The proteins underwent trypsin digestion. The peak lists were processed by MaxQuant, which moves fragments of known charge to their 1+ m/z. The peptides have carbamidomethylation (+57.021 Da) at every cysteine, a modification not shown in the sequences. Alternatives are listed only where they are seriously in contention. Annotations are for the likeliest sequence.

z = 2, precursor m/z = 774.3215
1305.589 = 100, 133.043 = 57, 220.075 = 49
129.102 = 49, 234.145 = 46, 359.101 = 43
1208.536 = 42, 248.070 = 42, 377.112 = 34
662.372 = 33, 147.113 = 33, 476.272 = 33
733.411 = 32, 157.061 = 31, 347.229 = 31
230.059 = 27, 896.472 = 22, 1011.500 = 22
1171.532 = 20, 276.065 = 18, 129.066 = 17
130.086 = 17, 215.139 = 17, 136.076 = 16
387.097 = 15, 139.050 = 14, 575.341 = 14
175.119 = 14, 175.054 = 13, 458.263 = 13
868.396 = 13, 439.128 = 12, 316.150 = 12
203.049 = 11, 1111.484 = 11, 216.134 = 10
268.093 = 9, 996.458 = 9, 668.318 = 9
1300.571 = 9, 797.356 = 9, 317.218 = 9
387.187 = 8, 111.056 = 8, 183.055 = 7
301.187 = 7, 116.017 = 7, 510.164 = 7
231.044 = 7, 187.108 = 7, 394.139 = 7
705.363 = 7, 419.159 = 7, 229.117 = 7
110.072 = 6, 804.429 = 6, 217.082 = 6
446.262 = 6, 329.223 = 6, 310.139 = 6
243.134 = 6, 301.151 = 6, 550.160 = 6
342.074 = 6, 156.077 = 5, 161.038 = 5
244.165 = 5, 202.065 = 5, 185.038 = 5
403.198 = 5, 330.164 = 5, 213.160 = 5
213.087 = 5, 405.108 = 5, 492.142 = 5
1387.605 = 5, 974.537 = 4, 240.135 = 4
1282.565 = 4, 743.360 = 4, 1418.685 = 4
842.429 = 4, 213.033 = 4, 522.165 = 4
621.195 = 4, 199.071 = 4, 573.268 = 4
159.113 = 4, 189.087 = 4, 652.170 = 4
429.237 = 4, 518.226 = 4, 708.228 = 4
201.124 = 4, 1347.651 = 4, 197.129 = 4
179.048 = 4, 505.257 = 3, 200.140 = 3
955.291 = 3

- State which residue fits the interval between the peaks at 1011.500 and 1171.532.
  The residue matching the gap of 160.032 is cysteine (C) with carbamidomethylation, residue mass 160.031.

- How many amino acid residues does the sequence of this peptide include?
  The peptide is 13 residues long.

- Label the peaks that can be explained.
  y1	147.113
y2	234.145
y3	347.229
y4	476.272
y5	575.341
y6	662.372
y7	733.411
y8	896.472
y9	1011.500
y10	1171.532
y11	1300.571
y12	1387.605
b2	248.070
b3	377.112
b5	652.170
y1-H2O	129.102
y1-NH3	130.086
y2-H2O	216.134
y4-H2O	458.263
y11-H2O	1282.565
b2-H2O	230.059
b3-H2O	359.101
b8-H2O	955.291
a1	133.043
a2	220.075
SV-CO internal	159.113
SV internal	187.108
SE-CO internal	189.087
SE-H2O internal	199.071
LS internal	201.124
EL-CO internal	215.139
SE internal	217.082
VE internal	229.117
EL internal	243.134
CD internal	276.065
SVE internal	316.150
ELS internal	330.164
ECD-H2O internal	387.097
ASVE internal	387.187
ECD internal	405.108
SVEL internal	429.237
CDY internal	439.128
SECD internal	492.142
CDYA internal	510.164
imm. Y	136.076

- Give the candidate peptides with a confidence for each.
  {"CSECDYASVELSK": 0.99}

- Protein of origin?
  Uncharacterized protein LOC118269236 isoform X1 (LOC118269236, A0A9R0E8B2, Spodoptera frugiperda), residues 1076 to 1088.

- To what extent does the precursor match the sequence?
  We calculate m/z 774.3213, so the error is +0.3 ppm.

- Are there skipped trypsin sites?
  No.